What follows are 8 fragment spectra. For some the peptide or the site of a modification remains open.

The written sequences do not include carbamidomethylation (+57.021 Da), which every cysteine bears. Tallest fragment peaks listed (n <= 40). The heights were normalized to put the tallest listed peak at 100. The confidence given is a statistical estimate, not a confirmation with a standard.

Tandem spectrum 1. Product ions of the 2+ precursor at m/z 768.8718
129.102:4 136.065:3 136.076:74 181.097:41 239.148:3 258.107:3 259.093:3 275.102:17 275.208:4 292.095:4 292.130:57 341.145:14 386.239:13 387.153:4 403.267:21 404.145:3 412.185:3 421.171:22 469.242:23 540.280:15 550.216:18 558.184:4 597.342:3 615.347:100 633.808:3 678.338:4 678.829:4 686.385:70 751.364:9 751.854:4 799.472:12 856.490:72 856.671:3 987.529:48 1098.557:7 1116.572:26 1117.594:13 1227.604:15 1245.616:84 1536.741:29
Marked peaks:
| m/z | ion |
|---|---|
| 615.347 | y5 |
| 1245.616 | y11 |
| 136.076 | imm Y |
| 856.490 | y8 |
| 686.385 | y6 |
| 292.130 | b2 |
| 987.529 | y9 |
| 1536.741 | prec |
| 1116.572 | y10 |
| 469.242 | int PDQK |
| 421.171 | b3 |
| 403.267 | y3 |
| 550.216 | b4 |
| 275.102 | b2-NH3 |
| 1227.604 | y11-H2O |
| 341.145 | int PDQ |
| 386.239 | y3-NH3 |
| 799.472 | y7 |
| 1098.557 | y10-H2O |
| 387.153 | int QEE |
| 129.102 | y1-H2O |
| 678.829 | y12-NH3^2+ |
| 275.208 | y2 |
| 678.338 | y12-H2O^2+ |
| 259.093 | int EE |
| 412.185 | int APDQ |
| 404.145 | b3-NH3 |
| 258.107 | int QE |
| 597.342 | y5-H2O |
Plausible peptides:
* YQEEMGIAPDQKK | 0.99
Formula: C66H105N17O23S
Calculated monoisotopic mass: 1535.7290 Da
Precursor mass error: +0.0 ppm
Species: Trichoplusia ni

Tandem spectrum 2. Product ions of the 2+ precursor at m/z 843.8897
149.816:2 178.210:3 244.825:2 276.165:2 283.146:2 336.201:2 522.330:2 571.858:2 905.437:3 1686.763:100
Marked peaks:
| m/z | ion |
|---|---|
| 1686.763 | prec |
| 905.437 | y8 |
| 276.165 | y2 |
| 283.146 | a2 |
Plausible peptides:
* YFAREDNELGSETR | 0.60
* other | 0.40

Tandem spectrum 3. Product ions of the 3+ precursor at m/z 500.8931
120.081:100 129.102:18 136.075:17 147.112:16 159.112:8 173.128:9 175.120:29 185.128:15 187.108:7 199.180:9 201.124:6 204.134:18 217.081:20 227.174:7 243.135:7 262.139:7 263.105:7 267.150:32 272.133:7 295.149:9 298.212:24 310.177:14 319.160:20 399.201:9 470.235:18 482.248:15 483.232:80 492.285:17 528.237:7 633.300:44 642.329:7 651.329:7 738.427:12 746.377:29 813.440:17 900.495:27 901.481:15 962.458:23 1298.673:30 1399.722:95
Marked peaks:
| m/z | ion |
|---|---|
| 120.081 | imm F |
| 633.300 | y5 |
| 267.150 | a2 |
| 746.377 | y6 |
| 962.458 | y8 |
| 470.235 | y4 |
| 129.102 | y1-H2O |
| 136.075 | imm Y |
| 147.112 | y1 |
| 295.149 | b2 |
| 399.201 | y3 |
| 262.139 | y2 |
Plausible peptides:
* FFDESELYAHDK | 0.99
Formula: C69H93N15O23
Calculated monoisotopic mass: 1499.6569 Da
Precursor mass error: +0.4 ppm
Species: Trichoplusia ni

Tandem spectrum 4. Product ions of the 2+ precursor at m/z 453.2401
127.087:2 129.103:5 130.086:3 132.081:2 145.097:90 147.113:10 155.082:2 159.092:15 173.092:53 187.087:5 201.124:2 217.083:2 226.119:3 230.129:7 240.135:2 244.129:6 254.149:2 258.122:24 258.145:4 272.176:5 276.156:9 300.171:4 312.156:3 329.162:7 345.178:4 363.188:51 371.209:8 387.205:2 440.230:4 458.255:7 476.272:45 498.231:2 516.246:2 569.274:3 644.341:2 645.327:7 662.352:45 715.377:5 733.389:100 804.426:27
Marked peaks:
| m/z | ion |
|---|---|
| 733.389 | y6 |
| 145.097 | a2 |
| 173.092 | b2 |
| 363.188 | y3 |
| 662.352 | y5 |
| 476.272 | y4 |
| 804.426 | y7 |
| 258.122 | int AW |
| 159.092 | imm W |
| 147.113 | y1 |
| 276.156 | y2 |
| 371.209 | int AWL |
| 230.129 | y4-NH3^2+ |
| 329.162 | int AAW |
| 645.327 | y5-NH3 |
| 244.129 | b3 |
| 272.176 | int WL-CO |
| 129.103 | y1-H2O |
| 715.377 | y6-H2O |
| 345.178 | y3-H2O |
| 300.171 | int WL |
| 258.145 | y2-H2O |
| 130.086 | y1-NH3 |
| 226.119 | b3-H2O |
| 387.205 | int WLS |
| 155.082 | b2-H2O |
| 644.341 | y5-H2O |
| 516.246 | int WLSE |
| 201.124 | int LS |
| 217.083 | int SE |
Plausible peptides:
* TAAWLSEK | 0.99
Formula: C41H64N10O13
Calculated monoisotopic mass: 904.4654 Da
Precursor mass error: +0.2 ppm
Species: Trichoplusia ni

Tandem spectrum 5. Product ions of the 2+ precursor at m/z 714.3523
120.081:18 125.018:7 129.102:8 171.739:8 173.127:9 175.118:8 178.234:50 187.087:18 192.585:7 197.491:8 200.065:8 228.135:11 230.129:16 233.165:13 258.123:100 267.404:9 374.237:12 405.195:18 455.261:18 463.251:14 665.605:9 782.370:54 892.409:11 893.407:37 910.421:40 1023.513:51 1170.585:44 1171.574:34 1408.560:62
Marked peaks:
| m/z | ion |
|---|---|
| 258.123 | b2 |
| 782.370 | y7 |
| 1023.513 | y9 |
| 1170.585 | y10 |
| 910.421 | y8 |
| 893.407 | y8-NH3 |
| 405.195 | b3 |
| 120.081 | imm F |
| 230.129 | a2 |
| 463.251 | y4 |
| 892.409 | y8-H2O |
| 129.102 | y1-H2O |
Plausible peptides:
* AWFLQGDFSQTK | 0.90
Formula: C67H94N16O19
Calculated monoisotopic mass: 1426.6881 Da
Precursor mass error: +1.4 ppm

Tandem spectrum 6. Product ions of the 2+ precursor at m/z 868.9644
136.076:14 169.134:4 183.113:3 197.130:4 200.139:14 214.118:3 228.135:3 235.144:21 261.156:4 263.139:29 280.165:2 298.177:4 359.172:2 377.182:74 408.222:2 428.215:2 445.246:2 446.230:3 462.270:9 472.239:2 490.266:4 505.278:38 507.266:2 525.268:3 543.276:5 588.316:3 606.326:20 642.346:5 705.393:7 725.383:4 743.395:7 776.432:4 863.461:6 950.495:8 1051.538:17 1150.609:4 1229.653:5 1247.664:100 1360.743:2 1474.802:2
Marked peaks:
| m/z | ion |
|---|---|
| 1247.664 | y13 |
| 377.182 | b3 |
| 505.278 | y5 |
| 263.139 | b2 |
| 235.144 | a2 |
| 606.326 | y6 |
| 1051.538 | y11 |
| 136.076 | imm Y |
| 200.139 | int NI-CO |
| 462.270 | a4 |
| 950.495 | y10 |
| 705.393 | y7 |
| 863.461 | y9 |
| 543.276 | int PVTSSA |
| 1229.653 | y13-H2O |
| 169.134 | int PV-CO |
| 261.156 | y3 |
| 776.432 | y8 |
| 298.177 | int PVT |
| 1150.609 | y12 |
| 490.266 | b4 |
| 197.130 | int PV |
| 214.118 | int VN |
| 228.135 | int NI |
| 588.316 | y6-H2O |
| 445.246 | int VTPF |
| 472.239 | int PVTSS |
| 359.172 | b3-H2O |
| 1474.802 | y15 |
| 408.222 | y4 |
| 280.165 | int PVT-H2O |
| 1360.743 | y14 |
Plausible peptides:
* YVNIPVTSSAVTPFGGK | 0.99
Formula: C80H125N19O24
Calculated monoisotopic mass: 1735.9145 Da
Precursor mass error: -0.1 ppm
Species: Trichoplusia ni

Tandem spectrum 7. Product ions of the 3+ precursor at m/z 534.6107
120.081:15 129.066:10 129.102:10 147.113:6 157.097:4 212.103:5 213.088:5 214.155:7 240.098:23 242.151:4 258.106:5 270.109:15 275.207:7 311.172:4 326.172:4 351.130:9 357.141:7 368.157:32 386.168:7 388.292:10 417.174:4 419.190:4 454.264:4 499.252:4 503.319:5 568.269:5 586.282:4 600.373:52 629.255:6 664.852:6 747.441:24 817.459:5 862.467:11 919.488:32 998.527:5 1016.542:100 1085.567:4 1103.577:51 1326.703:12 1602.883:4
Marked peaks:
| m/z | ion |
|---|---|
| 1016.542 | y9 |
| 600.373 | y5 |
| 1103.577 | y10 |
| 368.157 | b3-H2O |
| 919.488 | y8 |
| 747.441 | y6 |
| 240.098 | b2-H2O |
| 270.109 | int PGD |
| 120.081 | imm F |
| 1326.703 | y12-H2O |
| 862.467 | y7 |
| 129.102 | y1-H2O |
| 388.292 | y3 |
| 357.141 | int SPGD |
| 386.168 | b3 |
| 214.155 | int QI-CO |
| 275.207 | y2 |
| 147.113 | y1 |
| 629.255 | int PGDFPD |
| 998.527 | y9-H2O |
| 568.269 | b5-H2O |
| 503.319 | y4 |
| 213.088 | int PD |
| 258.106 | b2 |
| 1085.567 | y10-H2O |
| 326.172 | int PDI |
| 454.264 | int PDIK |
| 499.252 | b4 |
| 242.151 | int QI |
| 417.174 | int PGDF |
| 586.282 | b5 |
Plausible peptides:
* EQQISPGDFPDIKK | 0.99
Formula: C71H112N18O24
Calculated monoisotopic mass: 1600.8097 Da
Precursor mass error: +0.4 ppm

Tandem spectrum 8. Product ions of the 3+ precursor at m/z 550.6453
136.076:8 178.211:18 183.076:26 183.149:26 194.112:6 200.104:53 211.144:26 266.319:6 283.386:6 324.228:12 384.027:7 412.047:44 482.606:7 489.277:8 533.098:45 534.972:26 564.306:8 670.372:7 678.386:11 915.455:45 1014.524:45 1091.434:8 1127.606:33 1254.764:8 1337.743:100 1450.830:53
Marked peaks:
| m/z | ion |
|---|---|
| 1337.743 | y12 |
| 200.104 | b2 |
| 1450.830 | y13 |
| 1014.524 | y9 |
| 915.455 | y8 |
| 1127.606 | y10 |
| 183.149 | int LP-CO |
| 211.144 | int LP |
| 183.076 | b2-NH3 |
| 324.228 | int LPL |
| 564.306 | y10^2+ |
Plausible peptides:
* AQLPLLVEDAARPEK | 0.90
Formula: C73H124N20O23
Calculated monoisotopic mass: 1648.9148 Da
Precursor mass error: -0.5 ppm

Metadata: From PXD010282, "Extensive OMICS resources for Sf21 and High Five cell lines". The study's record names Spodoptera frugiperda and Trichoplusia ni. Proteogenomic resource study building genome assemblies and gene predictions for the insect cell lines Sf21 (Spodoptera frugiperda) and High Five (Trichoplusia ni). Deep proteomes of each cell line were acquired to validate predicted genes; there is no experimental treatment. Protease used: trypsin. Where isotope peaks gave a fragment's charge, it was converted to its singly charged m/z.